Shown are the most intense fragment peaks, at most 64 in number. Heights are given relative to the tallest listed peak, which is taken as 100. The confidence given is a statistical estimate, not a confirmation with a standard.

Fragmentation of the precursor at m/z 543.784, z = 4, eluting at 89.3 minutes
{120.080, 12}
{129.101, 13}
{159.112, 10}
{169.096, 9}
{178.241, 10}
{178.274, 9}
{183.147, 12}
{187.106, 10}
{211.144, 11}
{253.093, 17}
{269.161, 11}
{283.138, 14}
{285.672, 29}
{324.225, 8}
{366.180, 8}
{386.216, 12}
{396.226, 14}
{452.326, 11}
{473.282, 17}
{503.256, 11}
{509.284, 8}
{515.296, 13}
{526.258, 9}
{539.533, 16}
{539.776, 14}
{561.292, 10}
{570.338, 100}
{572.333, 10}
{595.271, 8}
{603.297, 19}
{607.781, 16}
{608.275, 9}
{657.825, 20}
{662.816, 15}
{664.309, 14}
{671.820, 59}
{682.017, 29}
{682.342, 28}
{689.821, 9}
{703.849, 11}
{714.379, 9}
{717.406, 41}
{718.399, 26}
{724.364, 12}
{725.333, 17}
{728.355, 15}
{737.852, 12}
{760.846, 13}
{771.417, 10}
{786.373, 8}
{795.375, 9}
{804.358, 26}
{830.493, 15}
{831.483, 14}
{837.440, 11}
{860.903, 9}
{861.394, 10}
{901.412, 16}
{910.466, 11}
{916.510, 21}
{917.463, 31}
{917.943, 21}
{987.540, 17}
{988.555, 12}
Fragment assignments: 473.28 = y4+; 570.34 = y5+; 285.67 = y5++; 717.41 = y6+; 830.49 = y7+; 725.33 = y12++; 760.85 = y13++; 804.36 = y14++; 860.90 = y15++; 682.02 = y18+++; 452.33 = b4+; 603.30 = b11++; 671.82 = b12++; 728.36 = b13++; 662.82 = b12-H2O++; 539.53 = p-NH3++++; 169.10 = int(PA); 211.14 = int(PI); 253.09 = int(DH); 366.18 = int(DHI); 396.23 = int(PANL); 120.08 = imm. F
Putative peptide: KPILISAAEEDHIFPANLR with a calcium ion in place of two protons (+37.947 Da); the site is not settled (good)
Neutral mass: 2171.107 Da

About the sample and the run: Yeast (Saccharomyces cerevisiae) strains expressing HA-tagged Tom40 or a Tom40-18 variant were compared with a pdr5-deletion strain carrying the empty p426-ADH vector, four replicates each. The design likely probes proteins associated with the mitochondrial outer membrane translocase Tom40. Sample details: organism: Saccharomyces cerevisiae. enzyme=trypsin. For these spectra the fragmentation method was HCD.